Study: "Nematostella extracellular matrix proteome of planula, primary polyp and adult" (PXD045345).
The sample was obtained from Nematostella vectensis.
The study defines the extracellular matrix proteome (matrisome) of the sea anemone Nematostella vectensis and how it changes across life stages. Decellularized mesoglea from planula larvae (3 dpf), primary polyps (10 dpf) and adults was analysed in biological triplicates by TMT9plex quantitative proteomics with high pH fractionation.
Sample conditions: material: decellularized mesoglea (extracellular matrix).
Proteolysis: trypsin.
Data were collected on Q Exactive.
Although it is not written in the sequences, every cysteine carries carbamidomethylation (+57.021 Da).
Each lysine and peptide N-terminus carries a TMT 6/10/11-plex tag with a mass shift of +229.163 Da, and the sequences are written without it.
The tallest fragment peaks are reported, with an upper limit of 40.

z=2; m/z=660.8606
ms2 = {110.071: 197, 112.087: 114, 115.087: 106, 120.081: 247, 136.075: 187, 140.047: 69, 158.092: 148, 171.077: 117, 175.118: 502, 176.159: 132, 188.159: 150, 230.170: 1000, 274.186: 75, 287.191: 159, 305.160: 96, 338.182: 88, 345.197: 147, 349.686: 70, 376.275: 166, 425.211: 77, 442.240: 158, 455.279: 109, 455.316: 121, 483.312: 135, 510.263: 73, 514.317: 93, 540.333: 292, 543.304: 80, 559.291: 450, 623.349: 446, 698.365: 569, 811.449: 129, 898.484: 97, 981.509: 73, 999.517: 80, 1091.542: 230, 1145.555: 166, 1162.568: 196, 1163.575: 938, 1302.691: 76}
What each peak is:
  175.118 y1
  510.263 y4
  623.349 y5
  455.279 b2
  698.365 b4
  811.449 b5
  898.484 b6
  158.092 y1-NH3
  305.160 y2-NH3
  425.211 y7-NH3++
  981.509 b7-H2O
  112.087 imm. R-NH3
  120.081 imm. F
  230.170 intact tag
Best hit: PQQDISTFR, probability 0.99
Monoisotopic mass: 1319.7037 Da
Explained intensity: 44%
Bonds covered: 5 of 8
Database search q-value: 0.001
Source protein: Sestrin (NEMVEDRAFT_v1g188161, A7SCG7)
Organism: Nematostella vectensis
Order not shown by the fragments: P1-Q2, Q3-D4, T7-F8